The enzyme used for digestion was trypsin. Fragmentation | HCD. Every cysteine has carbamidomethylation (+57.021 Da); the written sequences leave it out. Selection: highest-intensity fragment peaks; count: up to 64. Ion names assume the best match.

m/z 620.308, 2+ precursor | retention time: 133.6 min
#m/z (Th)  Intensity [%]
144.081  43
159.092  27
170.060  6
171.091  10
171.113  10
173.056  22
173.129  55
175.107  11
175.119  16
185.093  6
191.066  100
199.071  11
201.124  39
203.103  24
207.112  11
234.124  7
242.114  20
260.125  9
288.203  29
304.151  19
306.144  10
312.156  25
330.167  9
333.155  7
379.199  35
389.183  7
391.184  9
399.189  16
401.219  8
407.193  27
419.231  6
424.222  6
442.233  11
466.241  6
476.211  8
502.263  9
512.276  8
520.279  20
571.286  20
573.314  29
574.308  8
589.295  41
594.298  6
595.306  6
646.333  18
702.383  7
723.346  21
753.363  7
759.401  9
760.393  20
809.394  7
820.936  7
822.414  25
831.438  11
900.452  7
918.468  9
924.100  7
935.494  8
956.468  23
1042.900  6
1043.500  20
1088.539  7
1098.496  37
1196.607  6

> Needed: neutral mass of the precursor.
It comes to 1238.601 Da, via (m/z − 1.00728) × 2.

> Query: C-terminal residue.
Aspartate, i.e. D.

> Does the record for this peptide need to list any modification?
No, none to report.

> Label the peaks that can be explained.
191.07: y2
304.15: y3
391.18: y4
203.10: b2
260.13: b3
407.19: b4
520.28: b5
173.06: y2-H2O
185.09: b2-H2O
242.11: b3-H2O
389.18: b4-H2O
502.26: b5-H2O
589.30: b6-H2O
702.38: b7-H2O
175.11: a2
379.20: a4
306.14: int. TGF
312.16: int. SIE-H2O
330.17: int. SIE
419.23: int. TGFI

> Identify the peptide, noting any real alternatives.
TTGFISIESLGD, 99%

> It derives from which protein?
Lipoprotein (B9G79_14175, A0A1Z3NAX3, Bdellovibrio bacteriovorus), residues 190 to 201.